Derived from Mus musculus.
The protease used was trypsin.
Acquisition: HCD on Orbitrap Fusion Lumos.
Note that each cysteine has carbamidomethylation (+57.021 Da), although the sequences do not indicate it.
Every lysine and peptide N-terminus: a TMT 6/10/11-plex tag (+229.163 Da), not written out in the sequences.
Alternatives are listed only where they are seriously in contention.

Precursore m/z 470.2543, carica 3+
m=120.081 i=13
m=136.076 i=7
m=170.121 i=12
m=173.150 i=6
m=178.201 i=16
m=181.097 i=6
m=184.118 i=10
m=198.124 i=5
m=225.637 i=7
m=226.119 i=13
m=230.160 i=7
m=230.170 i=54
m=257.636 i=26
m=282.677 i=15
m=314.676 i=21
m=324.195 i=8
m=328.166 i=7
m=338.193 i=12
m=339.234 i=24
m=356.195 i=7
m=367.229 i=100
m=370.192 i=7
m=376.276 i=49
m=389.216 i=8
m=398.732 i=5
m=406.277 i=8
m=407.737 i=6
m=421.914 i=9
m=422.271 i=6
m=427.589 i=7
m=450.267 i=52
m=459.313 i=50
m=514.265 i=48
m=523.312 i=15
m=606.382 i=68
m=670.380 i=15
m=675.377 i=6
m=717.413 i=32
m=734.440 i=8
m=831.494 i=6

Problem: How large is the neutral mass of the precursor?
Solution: M = (m/z − 1.00728) × 3 = 1407.741 Da.

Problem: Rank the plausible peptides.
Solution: HM(ox)PQFM(ox)K
Chance of being right: 0.99

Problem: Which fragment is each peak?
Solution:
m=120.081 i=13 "immonium F"
m=136.076 i=7 "unknown"
m=170.121 i=12 "unknown"
m=173.150 i=6 "unknown"
m=178.201 i=16 "unknown"
m=181.097 i=6 "unknown"
m=184.118 i=10 "b1^2+"
m=198.124 i=5 "unknown"
m=225.637 i=7 "unknown"
m=226.119 i=13 "unknown"
m=230.160 i=7 "unknown"
m=230.170 i=54 "whole tag"
m=257.636 i=26 "b2^2+"
m=282.677 i=15 "unknown"
m=314.676 i=21 "unknown"
m=324.195 i=8 "unknown"
m=328.166 i=7 "unknown"
m=338.193 i=12 "unknown"
m=339.234 i=24 "a1"
m=356.195 i=7 "unknown"
m=367.229 i=100 "b1"
m=370.192 i=7 "b4^2+"
m=376.276 i=49 "y1"
m=389.216 i=8 "unknown"
m=398.732 i=5 "unknown"
m=406.277 i=8 "unknown"
m=407.737 i=6 "unknown"
m=421.914 i=9 "unknown"
m=422.271 i=6 "unknown"
m=427.589 i=7 "unknown"
m=450.267 i=52 "b2-CH4SO"
m=459.313 i=50 "y2-CH4SO"
m=514.265 i=48 "b2"
m=523.312 i=15 "y2"
m=606.382 i=68 "y3-CH4SO"
m=670.380 i=15 "y3"
m=675.377 i=6 "b4-CH4SO"
m=717.413 i=32 "unknown"
m=734.440 i=8 "y4-CH4SO"
m=831.494 i=6 "y5-CH4SO"

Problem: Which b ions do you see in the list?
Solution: b1, b2 and b4.

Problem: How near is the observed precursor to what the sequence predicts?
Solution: From the calculated m/z, 470.2542, an error of +0.2 ppm follows.